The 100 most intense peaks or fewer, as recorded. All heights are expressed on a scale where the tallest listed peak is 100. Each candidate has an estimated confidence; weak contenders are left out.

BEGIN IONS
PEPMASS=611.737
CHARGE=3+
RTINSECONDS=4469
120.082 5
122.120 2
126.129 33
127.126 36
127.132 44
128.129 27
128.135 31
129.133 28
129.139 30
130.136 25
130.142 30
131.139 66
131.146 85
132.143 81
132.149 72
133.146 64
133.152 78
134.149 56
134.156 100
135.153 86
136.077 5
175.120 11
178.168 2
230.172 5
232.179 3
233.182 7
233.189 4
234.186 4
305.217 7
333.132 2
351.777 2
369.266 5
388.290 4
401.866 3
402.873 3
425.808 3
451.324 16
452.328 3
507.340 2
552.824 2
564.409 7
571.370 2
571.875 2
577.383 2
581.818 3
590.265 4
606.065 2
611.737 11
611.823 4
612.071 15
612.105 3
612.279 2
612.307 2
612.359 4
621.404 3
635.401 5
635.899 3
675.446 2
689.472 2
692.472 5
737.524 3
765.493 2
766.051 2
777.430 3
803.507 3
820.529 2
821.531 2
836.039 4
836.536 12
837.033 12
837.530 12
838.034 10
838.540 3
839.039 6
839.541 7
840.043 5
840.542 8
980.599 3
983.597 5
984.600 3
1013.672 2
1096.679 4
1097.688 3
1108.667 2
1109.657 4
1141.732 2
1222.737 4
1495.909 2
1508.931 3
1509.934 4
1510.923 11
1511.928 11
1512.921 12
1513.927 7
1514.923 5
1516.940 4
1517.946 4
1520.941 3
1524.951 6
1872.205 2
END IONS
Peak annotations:
m/z 451.324: y1 +K[TMTpro]
m/z 564.409: y2 +L
m/z 692.472: y3 +Q
m/z 839.541: y4 +F
m/z 1096.679: y7 +TGV
m/z 737.524: b1 +[TMTpro]-K[TMTpro]
m/z 369.266: b1(2+)
m/z 1141.732: b5
m/z 571.370: b5(2+)
m/z 635.401: b6(2+) +Q
m/z 675.446: y3-NH3
m/z 821.531: y4-H2O
m/z 606.065: precursor-NH3(3+)
m/z 611.737: precursor(3+)
m/z 120.082: immonium F
m/z 305.217: whole tag
m/z 126.129: reporter
m/z 127.126: reporter
m/z 127.132: reporter
m/z 128.129: reporter
m/z 128.135: reporter
m/z 129.133: reporter
m/z 129.139: reporter
m/z 130.136: reporter
m/z 130.142: reporter
m/z 131.139: reporter
m/z 131.146: reporter
m/z 132.143: reporter
m/z 132.149: reporter
m/z 133.146: reporter
m/z 133.152: reporter
m/z 134.149: reporter
m/z 134.156: reporter
m/z 135.153: reporter
m/z 452.328: y1+i
m/z 571.875: b5(2+)+i
m/z 612.071: precursor(3+)+i
m/z 635.899: b6(2+)+i
m/z 840.542: y4+i
m/z 1097.688: y7+i
Peptide: [TMTpro]-K[TMTpro]TGVFQLK[TMTpro] (0.99)
Modified residues: a TMTpro tag on the N-terminus, a TMTpro tag on K1 and a TMTpro tag on K8
Monoisotopic mass: 1832.1705 Da
Matched intensity: 80%
Backbone bonds with an ion: 5 of 7
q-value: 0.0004
Source protein: Leucine-rich repeat-containing protein 57 (Lrrc57, Q9D1G5)
Observed mass: 1832.189 Da

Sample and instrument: Origin (species): Mus musculus. Conditions of this sample: run type: fraction series; material: cerebellum; fraction: 42. Protease used: trypsin. How were the spectra acquired? On Orbitrap Exploris 480, using HCD.